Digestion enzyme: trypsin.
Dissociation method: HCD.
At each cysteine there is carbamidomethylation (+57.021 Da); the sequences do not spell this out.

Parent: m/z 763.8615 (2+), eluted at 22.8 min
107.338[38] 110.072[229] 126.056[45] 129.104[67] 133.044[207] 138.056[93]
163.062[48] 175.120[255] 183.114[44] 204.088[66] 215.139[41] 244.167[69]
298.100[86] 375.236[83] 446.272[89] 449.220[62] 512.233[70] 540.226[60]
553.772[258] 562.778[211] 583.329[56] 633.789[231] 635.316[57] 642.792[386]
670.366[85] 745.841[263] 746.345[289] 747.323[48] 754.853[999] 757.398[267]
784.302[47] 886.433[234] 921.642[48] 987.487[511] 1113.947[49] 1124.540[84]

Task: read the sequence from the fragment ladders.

A precursor at m/z 763.8615 with charge 2+ means a neutral mass of 1525.708 Da.

We read the y series from the C-terminus, starting from water plus a proton (19.018):
y1 175.120: +156.102 = R
y3 375.236: +200.116 = possibly L/I + S, or T + V
y4 446.272: +71.036 = A
y5 583.329: +137.057 = H
y6 670.366: +87.037 = S
y7 757.398: +87.032 = S
y8 886.433: +129.035 = maybe E
y9 987.487: +101.054 = T
y10 1124.540: +137.053 = H
Whole peptide (MH+) minus the last y ion: 402.18 = a gap that this step does not resolve

Together the steps give <gap 402.18>HT<gap 129.035>SSHA<gap 200.116>R, with each open stretch written as its mass.

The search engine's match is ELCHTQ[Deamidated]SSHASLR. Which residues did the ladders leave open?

The gap of 402.18 is ELC[Carbamidomethyl], calculated 402.157.
The gap of 129.035 is Q[Deamidated], calculated 129.043.
The gap of 200.116 is SL, calculated 200.116.
Its calculated mass is 1525.694 Da, and the precursor gives 1525.708.

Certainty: confident
Assignments: {"y1": 175.12, "y3": 375.24, "y4": 446.27, "y5": 583.33, "y6": 670.37, "y7": 757.40, "y8": 886.43, "y9": 987.49, "y10": 1124.54, "y10^2+": 562.78, "y11^2+": 642.79, "b4": 540.23, "y10-18^2+": 553.77, "y11-18^2+": 633.79, "a2": 215.14, "a4": 512.23, "precursor-18^2+": 754.85, "internal-CH": 298.10, "immonium H": 110.07, "immonium C(cam)": 133.04}